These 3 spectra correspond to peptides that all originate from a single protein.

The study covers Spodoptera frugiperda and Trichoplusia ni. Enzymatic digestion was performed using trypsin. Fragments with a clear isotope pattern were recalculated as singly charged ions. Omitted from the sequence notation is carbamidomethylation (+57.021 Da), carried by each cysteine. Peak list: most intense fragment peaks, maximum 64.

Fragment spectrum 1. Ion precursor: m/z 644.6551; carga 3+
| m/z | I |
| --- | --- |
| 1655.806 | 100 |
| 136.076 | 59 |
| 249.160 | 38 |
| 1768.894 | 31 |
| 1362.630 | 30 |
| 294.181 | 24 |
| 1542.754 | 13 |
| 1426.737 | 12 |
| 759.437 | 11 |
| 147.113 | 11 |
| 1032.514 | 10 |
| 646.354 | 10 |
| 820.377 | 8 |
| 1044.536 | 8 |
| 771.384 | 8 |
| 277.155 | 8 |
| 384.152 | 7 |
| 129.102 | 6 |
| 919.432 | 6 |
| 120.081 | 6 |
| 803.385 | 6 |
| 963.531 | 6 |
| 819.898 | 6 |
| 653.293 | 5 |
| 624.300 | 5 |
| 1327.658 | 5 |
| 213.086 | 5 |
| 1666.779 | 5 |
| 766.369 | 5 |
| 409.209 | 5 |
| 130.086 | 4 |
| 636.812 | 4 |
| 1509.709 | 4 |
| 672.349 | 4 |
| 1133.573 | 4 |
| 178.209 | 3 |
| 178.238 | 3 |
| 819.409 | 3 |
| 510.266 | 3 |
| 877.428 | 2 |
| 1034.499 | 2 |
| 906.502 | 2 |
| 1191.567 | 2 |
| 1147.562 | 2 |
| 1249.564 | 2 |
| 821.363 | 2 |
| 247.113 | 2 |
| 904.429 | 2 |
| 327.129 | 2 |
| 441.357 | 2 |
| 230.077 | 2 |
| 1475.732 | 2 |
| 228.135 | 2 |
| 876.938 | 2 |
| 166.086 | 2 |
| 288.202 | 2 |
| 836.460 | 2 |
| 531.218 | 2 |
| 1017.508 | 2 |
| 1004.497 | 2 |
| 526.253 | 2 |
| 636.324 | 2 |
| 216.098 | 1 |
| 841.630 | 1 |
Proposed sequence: YLNDVYRGDVLNTDFK
Confidence: 0.99
Alternatives: n/a
Annotated peaks: 1655.806: y14; 136.076: Y immonium; 249.160: a2; 1768.894: y15; 294.181: y2; 1426.737: y12; 147.113: y1; 771.384: y13^2; 277.155: b2; 129.102: y1-18; 120.081: F immonium; 819.898: b14^2; 624.300: y5; 1327.658: y11; 409.209: y3; 130.086: y1-17; 230.077: internal ND; 228.135: internal LN; 836.460: y7; 216.098: internal NT

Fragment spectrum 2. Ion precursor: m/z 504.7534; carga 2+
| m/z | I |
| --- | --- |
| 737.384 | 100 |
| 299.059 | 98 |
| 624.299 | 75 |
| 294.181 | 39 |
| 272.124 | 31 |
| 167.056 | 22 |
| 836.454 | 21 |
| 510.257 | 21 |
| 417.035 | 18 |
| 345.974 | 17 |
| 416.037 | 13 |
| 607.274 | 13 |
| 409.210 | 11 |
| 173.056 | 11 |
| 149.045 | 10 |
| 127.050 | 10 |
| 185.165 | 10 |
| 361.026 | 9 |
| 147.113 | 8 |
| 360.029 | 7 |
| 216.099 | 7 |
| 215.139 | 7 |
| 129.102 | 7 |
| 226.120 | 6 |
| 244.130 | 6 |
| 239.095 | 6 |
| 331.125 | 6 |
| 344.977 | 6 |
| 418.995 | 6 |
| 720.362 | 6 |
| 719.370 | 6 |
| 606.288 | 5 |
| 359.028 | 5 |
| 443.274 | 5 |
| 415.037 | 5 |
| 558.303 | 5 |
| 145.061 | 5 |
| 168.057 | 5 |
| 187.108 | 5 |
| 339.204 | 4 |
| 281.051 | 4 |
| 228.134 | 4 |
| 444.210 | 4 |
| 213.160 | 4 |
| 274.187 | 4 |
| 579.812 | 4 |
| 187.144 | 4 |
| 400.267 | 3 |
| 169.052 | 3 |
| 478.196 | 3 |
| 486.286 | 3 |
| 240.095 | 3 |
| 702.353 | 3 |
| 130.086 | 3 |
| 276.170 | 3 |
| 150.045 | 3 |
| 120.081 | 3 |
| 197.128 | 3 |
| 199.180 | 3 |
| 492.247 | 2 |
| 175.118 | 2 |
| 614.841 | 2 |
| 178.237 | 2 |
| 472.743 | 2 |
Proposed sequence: GDVLNTDFK
Confidence: 0.99
Alternatives: n/a
Annotated peaks: 737.384: y6; 624.299: y5; 294.181: y2; 272.124: b3; 836.454: y7; 510.257: y4; 607.274: y5-17; 409.210: y3; 173.056: b2; 185.165: internal VL-28; 147.113: y1; 216.099: internal NT; 129.102: y1-18; 244.130: a3; 331.125: internal NTD; 720.362: y6-17; 719.370: y6-18; 606.288: y5-18; 145.061: a2; 228.134: internal LN; 444.210: internal LNTD; 213.160: internal VL; 478.196: internal NTDF; 130.086: y1-17; 276.170: y2-18; 120.081: F immonium; 492.247: y4-18

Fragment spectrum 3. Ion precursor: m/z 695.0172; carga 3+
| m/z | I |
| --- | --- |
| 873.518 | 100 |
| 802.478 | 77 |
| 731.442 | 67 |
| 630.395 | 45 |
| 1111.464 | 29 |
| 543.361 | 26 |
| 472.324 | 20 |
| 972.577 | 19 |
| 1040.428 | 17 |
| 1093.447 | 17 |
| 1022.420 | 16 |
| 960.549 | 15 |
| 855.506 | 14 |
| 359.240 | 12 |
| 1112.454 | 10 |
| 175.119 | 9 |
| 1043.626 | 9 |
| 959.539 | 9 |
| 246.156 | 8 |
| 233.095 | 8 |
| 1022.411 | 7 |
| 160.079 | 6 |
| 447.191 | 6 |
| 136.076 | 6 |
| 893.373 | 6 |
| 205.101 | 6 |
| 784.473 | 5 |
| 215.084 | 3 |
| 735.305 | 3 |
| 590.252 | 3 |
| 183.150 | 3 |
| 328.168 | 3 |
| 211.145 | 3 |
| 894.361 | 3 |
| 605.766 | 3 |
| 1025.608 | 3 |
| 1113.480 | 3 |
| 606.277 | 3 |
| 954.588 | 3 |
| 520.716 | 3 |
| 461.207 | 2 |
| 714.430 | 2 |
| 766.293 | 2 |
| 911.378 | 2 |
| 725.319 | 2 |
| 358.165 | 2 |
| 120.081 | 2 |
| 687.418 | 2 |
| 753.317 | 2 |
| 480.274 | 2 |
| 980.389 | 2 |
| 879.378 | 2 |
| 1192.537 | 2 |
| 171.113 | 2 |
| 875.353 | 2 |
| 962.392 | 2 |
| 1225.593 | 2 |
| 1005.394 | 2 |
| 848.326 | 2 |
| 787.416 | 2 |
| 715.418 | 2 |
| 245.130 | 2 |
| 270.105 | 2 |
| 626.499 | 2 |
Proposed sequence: MTIDEYGTEAVAATSAILAR
Confidence: 0.99
Alternatives: n/a
Annotated peaks: 873.518: y9; 802.478: y8; 731.442: y7; 630.395: y6; 1111.464: b10; 543.361: y5; 472.324: y4; 972.577: y10; 1040.428: b9; 1093.447: b10-18; 855.506: y9-18; 359.240: y3; 175.119: y1; 1043.626: y11; 246.156: y2; 233.095: b2; 1022.411: b9-18; 136.076: Y immonium; 893.373: b8-18; 205.101: a2; 784.473: y8-18; 215.084: b2-18; 735.305: b6-18; 590.252: b5; 328.168: b3-18; 1025.608: y11-18; 461.207: b4; 911.378: b8; 725.319: a6; 358.165: internal IDE; 753.317: b6; 171.113: internal AV

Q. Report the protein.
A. Leukocyte elastase inhibitor-like isoform X1 (LOC113497357, A0A7E5VWM7, Trichoplusia ni).

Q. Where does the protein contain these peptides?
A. YLNDVYRGDVLNTDFK (158-173), GDVLNTDFK (165-173), MTIDEYGTEAVAATSAILAR (402-421).

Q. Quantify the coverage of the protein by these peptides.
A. 36 of 458 amino acid residues (8%).